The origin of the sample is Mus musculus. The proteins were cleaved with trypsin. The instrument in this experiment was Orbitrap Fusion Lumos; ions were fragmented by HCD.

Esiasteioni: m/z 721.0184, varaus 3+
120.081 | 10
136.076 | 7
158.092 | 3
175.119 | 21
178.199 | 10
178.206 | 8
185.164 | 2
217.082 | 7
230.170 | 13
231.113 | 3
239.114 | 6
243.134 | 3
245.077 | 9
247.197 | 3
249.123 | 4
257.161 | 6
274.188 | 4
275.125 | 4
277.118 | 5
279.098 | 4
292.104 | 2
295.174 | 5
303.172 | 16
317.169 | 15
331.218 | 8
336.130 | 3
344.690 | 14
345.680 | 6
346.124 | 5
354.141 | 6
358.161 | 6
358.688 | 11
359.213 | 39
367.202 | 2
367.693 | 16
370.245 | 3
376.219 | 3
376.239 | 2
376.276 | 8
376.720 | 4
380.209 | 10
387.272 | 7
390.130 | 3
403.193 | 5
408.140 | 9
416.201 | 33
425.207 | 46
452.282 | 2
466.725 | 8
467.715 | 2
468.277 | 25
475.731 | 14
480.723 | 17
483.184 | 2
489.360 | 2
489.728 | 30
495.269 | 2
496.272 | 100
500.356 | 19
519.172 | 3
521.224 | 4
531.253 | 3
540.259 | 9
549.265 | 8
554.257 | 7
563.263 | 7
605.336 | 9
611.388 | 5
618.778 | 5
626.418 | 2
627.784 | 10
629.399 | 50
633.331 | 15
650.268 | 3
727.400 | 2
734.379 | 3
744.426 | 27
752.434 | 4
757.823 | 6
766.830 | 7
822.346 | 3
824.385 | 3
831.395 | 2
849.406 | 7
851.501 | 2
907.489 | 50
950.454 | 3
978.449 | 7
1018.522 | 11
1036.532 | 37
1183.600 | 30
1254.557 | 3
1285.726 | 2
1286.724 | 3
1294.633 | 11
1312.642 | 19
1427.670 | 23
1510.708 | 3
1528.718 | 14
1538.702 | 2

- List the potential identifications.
    [TMT6plex]-EHHTDEFEYDELIVR (secure, 99%)

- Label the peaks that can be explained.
  120.081 -> Imm-F, 136.076 -> Imm-Y, 158.092 -> y(1)-NH3, 175.119 -> y(1), 217.082 -> int. TD, 230.170 -> tag ion, 239.114 -> int. HT, 243.134 -> int. EL, 245.077 -> int. DE, 249.123 -> int. EF-CO, 257.161 -> y(2)-NH3, 274.188 -> y(2), 275.125 -> int. HH, 277.118 -> int. EF, 279.098 -> int. YD, 317.169 -> b(3)^2, 331.218 -> a(1), 336.130 -> int. HTD-H2O, 346.124 -> int. TDE, 354.141 -> int. HTD, 358.161 -> int. DEL, 358.688 -> b(4)-H2O^2, 359.213 -> b(1), 367.693 -> b(4)^2, 370.245 -> y(3)-NH3, 387.272 -> y(3), 390.130 -> int. EYD-H2O, 408.140 -> int. EYD, 416.201 -> b(5)-H2O^2, 425.207 -> b(5)^2, 468.277 -> a(2), 480.723 -> b(6)-H2O^2, 483.184 -> int. HTDE, 489.728 -> b(6)^2, 496.272 -> b(2), 500.356 -> y(4), 521.224 -> int. YDEL, 554.257 -> b(7)-H2O^2, 563.263 -> b(7)^2, 605.336 -> a(3), 611.388 -> y(5)-H2O, 618.778 -> b(8)-H2O^2, 627.784 -> b(8)^2, 629.399 -> y(5), 633.331 -> b(3), 727.400 -> y(6)-NH3, 734.379 -> b(4), 744.426 -> y(6), 757.823 -> b(10)-H2O^2, 766.830 -> b(10)^2, 822.346 -> b(11)-H2O^2, 824.385 -> y(13)-H2O^2, 831.395 -> b(5)-H2O, 849.406 -> b(5), 907.489 -> y(7), 950.454 -> a(6), 978.449 -> b(6), 1018.522 -> y(8)-H2O, 1036.532 -> y(8), 1183.600 -> y(9), 1254.557 -> b(8), 1294.633 -> y(10)-H2O, 1312.642 -> y(10), 1427.670 -> y(11), 1510.708 -> y(12)-H2O, 1528.718 -> y(12)

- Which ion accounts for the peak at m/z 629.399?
  mz=629.399; ion=y(5); description=the last 5 residues (ELIVR), charge 1+

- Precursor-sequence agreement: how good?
  Computed m/z 721.0182, giving +0.3 ppm error.

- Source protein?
  Protein-glutamine gamma-glutamyltransferase K (Tgm1, Q9JLF6), residues 127 to 141.